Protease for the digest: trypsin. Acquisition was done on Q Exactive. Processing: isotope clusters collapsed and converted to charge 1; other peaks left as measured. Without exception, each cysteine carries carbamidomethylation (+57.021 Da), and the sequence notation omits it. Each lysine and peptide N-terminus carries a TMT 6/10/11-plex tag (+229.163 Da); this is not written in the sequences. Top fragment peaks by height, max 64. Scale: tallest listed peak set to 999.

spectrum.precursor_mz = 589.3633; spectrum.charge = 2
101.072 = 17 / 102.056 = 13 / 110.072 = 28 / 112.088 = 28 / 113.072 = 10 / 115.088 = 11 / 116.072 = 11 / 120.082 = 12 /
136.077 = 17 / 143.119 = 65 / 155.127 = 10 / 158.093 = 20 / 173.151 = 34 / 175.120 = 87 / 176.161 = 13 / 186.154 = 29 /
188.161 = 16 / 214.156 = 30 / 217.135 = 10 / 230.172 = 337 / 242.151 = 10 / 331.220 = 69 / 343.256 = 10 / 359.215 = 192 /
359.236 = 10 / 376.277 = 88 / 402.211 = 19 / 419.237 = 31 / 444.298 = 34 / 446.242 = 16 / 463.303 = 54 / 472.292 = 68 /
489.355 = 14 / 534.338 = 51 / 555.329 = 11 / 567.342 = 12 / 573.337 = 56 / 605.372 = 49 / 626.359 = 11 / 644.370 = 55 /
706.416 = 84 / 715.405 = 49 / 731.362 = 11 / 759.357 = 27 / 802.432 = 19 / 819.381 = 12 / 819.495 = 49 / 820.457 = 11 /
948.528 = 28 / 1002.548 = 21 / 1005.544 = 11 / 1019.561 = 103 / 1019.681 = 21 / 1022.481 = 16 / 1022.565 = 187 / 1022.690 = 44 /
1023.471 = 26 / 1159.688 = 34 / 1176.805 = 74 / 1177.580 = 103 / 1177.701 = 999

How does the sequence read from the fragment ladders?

The 2+ precursor at m/z 589.3633 corresponds to a neutral mass of 1176.712 Da.

y series, C-terminal end first, starting from the mass of water plus a proton (19.018):
y1 376.277: +357.259 = K(+229.16)
y2 463.303: +87.026 = S
y3 534.338: +71.035 = A
y4 605.372: +71.034 = A
y5 706.416: +101.044 = T
y6 819.495: +113.079 = L/I
Interval from the last y ion to the full peptide (MH+): 358.22 = E with the terminal +229.16

b ions: N-terminus first, starting mass one proton (1.007):
b1 359.215: +358.208 = E with the terminal +229.16
b2 472.292: +113.077 = L/I
b3 573.337: +101.045 = T
b4 644.370: +71.033 = A
b5 715.405: +71.035 = A
b6 802.432: +87.027 = S
Last b ion to whole peptide (MH+, less water): 357.28 = K(+229.16)

The spectrum is assigned to EITAASK, calculated mass 1176.712 Da. Telling L from I takes more than these masses.

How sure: 0.99
Annotation:
a1: 331.220
b1: 359.215
y1: 376.277
a2: 444.298
y2: 463.303
b2: 472.292
y3: 534.338
b3-H2O: 555.329
b3: 573.337
y4: 605.372
b4-H2O: 626.359
b4: 644.370
y5: 706.416
b5: 715.405
b6: 802.432
y6: 819.495
prec: 1177.701